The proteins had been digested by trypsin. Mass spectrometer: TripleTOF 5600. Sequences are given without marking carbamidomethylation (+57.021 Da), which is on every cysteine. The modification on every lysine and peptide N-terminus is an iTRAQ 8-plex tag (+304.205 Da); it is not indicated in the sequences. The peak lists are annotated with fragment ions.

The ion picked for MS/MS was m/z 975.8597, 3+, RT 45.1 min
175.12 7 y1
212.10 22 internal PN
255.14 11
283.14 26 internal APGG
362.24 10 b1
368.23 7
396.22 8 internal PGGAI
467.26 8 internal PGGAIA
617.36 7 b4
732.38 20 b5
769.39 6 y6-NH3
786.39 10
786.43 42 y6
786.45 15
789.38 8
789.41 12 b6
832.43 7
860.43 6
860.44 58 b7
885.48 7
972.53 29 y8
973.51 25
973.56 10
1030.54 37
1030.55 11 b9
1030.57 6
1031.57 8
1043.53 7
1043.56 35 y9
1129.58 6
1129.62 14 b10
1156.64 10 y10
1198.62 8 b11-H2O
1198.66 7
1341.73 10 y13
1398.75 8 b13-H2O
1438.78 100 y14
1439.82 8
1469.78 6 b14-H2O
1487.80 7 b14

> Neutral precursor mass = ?
2924.557 Da, the result of (m/z minus 1.00728) times 3.

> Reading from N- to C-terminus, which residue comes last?
It is arginine (R).

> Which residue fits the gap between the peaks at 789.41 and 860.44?
The two peaks differ by 71.03; this matches alanine (A), residue mass 71.04.

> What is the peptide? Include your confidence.
GPSADGALGVSISAPGGAIASVPNWTLR
Confidence: 99%

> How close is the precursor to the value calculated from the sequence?
Theory gives m/z 975.8627; the error is then -3.1 ppm.

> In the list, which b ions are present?
b1, b4, b5, b6, b7, b9, b10 and b14.